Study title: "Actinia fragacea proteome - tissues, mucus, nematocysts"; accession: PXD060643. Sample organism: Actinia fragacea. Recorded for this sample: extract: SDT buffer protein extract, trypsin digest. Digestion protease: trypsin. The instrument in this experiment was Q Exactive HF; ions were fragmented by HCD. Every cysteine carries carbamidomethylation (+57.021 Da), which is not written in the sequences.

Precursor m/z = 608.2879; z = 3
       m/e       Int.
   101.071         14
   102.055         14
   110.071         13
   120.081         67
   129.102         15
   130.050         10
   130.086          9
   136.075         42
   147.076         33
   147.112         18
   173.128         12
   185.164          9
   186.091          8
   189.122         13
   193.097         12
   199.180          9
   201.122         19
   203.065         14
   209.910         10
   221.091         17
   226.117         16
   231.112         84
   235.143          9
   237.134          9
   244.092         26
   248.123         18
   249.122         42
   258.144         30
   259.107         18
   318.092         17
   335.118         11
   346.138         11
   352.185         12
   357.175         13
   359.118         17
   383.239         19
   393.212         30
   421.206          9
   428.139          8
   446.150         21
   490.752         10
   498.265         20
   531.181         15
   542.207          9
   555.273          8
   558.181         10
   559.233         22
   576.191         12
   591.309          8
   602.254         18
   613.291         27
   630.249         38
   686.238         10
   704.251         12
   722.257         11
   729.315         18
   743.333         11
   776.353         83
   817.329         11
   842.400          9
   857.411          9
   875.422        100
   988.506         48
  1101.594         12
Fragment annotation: [(147.112, "y(1)"), (383.239, "y(3)"), (498.265, "y(4)"), (613.291, "y(5)"), (776.353, "y(6)"), (875.422, "y(7)"), (988.506, "y(8)"), (1101.594, "y(9)"), (722.257, "b(6)"), (129.102, "y(1)-H2O"), (130.086, "y(1)-NH3"), (857.411, "y(7)-H2O"), (259.107, "b(2)-H2O"), (346.138, "b(3)-H2O"), (576.191, "b(5)-H2O"), (704.251, "b(6)-H2O"), (817.329, "b(7)-H2O"), (102.055, "a(1)"), (249.122, "a(2)"), (203.065, "int. SD"), (237.134, "int. HV"), (244.092, "int. DQ"), (318.092, "int. SDD"), (357.175, "int. DQL"), (359.118, "int. DDQ"), (446.150, "int. SDDQ"), (531.181, "int. YDDH"), (101.071, "imm(Q)"), (110.071, "imm(H)"), (120.081, "imm(F)"), (136.075, "imm(Y)")]
Ranked matches:
1. EFSDDQLIVYDDHVK, 99%
Formula: C81H119N19O29; Monoisotopic mass: 1821.8421 Da; Share of listed intensity explained: 58%; Bonds covered: 8 of 14; From protein: Uncharacterized protein LOC116301762 (LOC116301762, A0A6P8IJX0); Order not fixed by the main ion series: E1-Q6, H13-V14